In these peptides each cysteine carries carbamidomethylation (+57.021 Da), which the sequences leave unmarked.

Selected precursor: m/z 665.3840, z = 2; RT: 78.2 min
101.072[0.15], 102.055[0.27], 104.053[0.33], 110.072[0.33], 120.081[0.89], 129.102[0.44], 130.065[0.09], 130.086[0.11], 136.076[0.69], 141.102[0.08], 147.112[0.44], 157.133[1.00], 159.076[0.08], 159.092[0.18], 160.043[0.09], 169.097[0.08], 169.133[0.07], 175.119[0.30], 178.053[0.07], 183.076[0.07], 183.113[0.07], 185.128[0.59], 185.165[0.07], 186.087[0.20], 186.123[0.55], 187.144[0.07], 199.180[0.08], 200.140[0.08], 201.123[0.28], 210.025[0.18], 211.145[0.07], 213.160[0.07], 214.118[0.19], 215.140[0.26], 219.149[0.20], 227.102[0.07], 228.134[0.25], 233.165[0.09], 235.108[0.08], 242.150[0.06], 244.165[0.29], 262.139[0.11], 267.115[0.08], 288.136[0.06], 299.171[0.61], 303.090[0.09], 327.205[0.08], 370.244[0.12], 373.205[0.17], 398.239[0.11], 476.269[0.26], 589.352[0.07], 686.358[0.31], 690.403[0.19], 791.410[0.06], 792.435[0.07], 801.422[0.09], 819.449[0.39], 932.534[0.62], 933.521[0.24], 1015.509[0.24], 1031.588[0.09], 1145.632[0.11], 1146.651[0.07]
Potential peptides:
1. AINVLETITLDK (0.99)
Chemical formula: C59H104N14O20
Monoisotopic mass: 1328.7551 Da
Mass error: -1.3 ppm
Share of listed intensity explained: 41%
Bond coverage: 9 of 11
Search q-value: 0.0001
Precursor neutral mass: 1328.753 Da
Order not fixed by the main ion series: A1-I2, T9-L10
Assignments: 102.06 is immonium E, 129.10 is y1-H2O, 130.09 is y1-NH3, 147.11 is y1, 157.13 is a2, 185.13 is b2, 262.14 is y2, 299.17 is b3, 327.21 is INV internal, 370.24 is a4, 398.24 is b4, 476.27 is y4, 589.35 is y5, 690.40 is y6, 801.42 is y7-H2O, 819.45 is y7, 932.53 is y8, 1031.59 is y9, 1145.63 is y10

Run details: Recorded for this sample: organism: human gut metagenome; material: feces; clinical group: healthy; extract: protein fraction from sequential DNA/RNA/protein extraction, in-gel tryptic digest. Peptides were generated by digestion with trypsin. Acquisition instrument: Q Exactive HF.